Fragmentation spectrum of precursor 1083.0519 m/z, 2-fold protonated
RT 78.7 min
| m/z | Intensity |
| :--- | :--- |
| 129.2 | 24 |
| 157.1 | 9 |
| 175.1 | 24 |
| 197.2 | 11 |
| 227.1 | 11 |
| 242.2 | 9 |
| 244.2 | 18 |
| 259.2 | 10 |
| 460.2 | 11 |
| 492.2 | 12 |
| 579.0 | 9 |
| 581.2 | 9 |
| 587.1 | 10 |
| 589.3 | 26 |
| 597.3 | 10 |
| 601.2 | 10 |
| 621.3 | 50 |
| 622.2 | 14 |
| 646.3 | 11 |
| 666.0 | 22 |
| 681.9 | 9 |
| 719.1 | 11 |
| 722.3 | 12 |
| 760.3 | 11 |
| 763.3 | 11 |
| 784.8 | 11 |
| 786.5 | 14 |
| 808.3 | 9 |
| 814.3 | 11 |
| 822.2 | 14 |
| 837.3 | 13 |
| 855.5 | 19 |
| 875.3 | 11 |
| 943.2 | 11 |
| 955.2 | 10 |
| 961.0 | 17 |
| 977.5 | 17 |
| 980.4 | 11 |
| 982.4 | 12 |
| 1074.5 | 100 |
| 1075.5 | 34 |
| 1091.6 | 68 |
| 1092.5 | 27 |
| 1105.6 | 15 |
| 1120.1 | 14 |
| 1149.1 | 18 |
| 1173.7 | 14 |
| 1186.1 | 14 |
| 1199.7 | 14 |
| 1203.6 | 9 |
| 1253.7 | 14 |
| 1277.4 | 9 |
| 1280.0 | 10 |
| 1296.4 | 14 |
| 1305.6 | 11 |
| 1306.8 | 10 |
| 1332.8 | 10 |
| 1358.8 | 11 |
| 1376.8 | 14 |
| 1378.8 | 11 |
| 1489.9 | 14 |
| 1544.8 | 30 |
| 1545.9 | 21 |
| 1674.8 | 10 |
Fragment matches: 175.1 -> y1+ | 492.2 -> y4+ | 621.3 -> y5+ | 1091.6 -> y9+ | 460.2 -> b4+ | 589.3 -> b5+ | 1544.8 -> b14+ | 157.1 -> y1-H2O+ | 622.2 -> y5+ 13C | 1092.5 -> y9+ 13C | 1545.9 -> b14+ 13C
Sequences that fit:
1. GRVFEVSLADLQNDEVAFR | probable
Modifications: none; Molecular formula: C95H149N27O31; Error: -0.9 ppm; Explained intensity: 28%; Observed mass: 2164.089 Da; Order not shown by the fragments: G1-F4, V6-D10, L11-D14, V16-F18

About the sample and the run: Derived from Xenopus laevis. The sample: material: egg extract; extract: biotinylated H3.3 N-terminal tail peptide pull-down, streptavidin beads. Protein cleavage by trypsin. Instrument used: Orbitrap Fusion. Fragmentation used: HCD. Fragment m/z values are accurate only to about 0.5.